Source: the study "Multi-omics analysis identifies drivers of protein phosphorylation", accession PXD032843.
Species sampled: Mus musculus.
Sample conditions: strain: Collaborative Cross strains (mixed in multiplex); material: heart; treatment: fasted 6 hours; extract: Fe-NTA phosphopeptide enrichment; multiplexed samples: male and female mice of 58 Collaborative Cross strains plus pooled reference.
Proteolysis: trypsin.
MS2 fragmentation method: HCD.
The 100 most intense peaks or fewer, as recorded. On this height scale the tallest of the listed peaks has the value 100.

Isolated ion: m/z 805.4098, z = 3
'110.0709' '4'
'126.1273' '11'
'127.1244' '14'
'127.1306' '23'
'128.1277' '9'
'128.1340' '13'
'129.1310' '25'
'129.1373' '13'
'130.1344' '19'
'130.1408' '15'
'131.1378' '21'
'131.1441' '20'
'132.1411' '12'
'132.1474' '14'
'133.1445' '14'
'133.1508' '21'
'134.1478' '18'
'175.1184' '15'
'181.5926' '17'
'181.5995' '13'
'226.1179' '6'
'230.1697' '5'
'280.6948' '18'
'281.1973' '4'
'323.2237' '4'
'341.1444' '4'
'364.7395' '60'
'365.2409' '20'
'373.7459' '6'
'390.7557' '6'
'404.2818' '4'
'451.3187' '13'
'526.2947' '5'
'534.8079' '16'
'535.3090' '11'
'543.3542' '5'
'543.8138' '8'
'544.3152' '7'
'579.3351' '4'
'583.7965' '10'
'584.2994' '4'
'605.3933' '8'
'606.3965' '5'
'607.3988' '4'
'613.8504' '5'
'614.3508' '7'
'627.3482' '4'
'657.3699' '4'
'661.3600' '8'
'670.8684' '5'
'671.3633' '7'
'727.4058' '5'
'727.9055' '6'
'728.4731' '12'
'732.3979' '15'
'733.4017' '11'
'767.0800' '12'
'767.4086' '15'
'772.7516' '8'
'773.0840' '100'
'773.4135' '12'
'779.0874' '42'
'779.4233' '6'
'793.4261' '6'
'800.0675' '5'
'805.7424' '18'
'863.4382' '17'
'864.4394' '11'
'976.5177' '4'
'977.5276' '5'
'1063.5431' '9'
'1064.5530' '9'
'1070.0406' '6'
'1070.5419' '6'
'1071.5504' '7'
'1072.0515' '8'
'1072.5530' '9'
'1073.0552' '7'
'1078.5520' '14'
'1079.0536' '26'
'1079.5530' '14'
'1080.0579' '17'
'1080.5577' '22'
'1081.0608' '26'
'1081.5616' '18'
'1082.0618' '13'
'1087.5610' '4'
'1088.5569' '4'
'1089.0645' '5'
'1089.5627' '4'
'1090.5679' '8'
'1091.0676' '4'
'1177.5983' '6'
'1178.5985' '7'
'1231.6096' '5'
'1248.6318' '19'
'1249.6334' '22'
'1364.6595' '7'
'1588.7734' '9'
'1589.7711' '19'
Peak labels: 175.1184 (y1 +R), 661.3600 (y6), 732.3979 (y7 +A), 863.4382 (y8 +M), 976.5177 (y9 +L), 1177.5983 (y11 +NS), 1248.6318 (y12 +A), 1588.7734 (y15 +PQD), 404.2818 (b1 +(tmtpro)-V), 280.6948 (b2++ +R), 583.7965 (b7++), 1231.6096 (y12-NH3), 543.3542 (b2-NH3), 728.4731 (b4-H3PO4), 364.7395 (b4-H3PO4++), 534.8079 (b7-H3PO4++), 627.3482 (b9-H3PO4++), 670.8684 (b10-H3PO4++), 727.4058 (b11-H3PO4++), 772.7516 (p-H3PO4+++), 341.1444 (internal-PQD), 126.1273 (tag reporter), 127.1244 (tag reporter), 127.1306 (tag reporter), 128.1277 (tag reporter), 128.1340 (tag reporter), 129.1310 (tag reporter), 129.1373 (tag reporter), 130.1344 (tag reporter), 130.1408 (tag reporter), 131.1378 (tag reporter), 131.1441 (tag reporter), 132.1411 (tag reporter), 132.1474 (tag reporter), 133.1445 (tag reporter), 133.1508 (tag reporter), 134.1478 (tag reporter), 281.1973 (b2++ 13C), 365.2409 (b4-H3PO4++ 13C), 535.3090 (b7-H3PO4++ 13C), 584.2994 (b7++ 13C), 727.9055 (b11-H3PO4++ 13C), 733.4017 (y7 13C), 864.4394 (y8 13C), 1178.5985 (y11 13C), 1249.6334 (y12 13C)
Possible sequences:
#1 (tmtpro)-VRVS(ph)PQDANSLMANGTLTR | 99%
Modified residues: a TMTpro tag on the N-terminus and phosphorylation on S4
Theoretical neutral mass: 2413.2109 Da
Precursor error: -1.4 ppm
Matched intensity: 49%
Cleavages seen: 10 of 18
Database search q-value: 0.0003
Measured neutral mass: 2413.208 Da
Order not fixed by the main ion series: V3-S4, P5-D7, N9-S10, N14-T18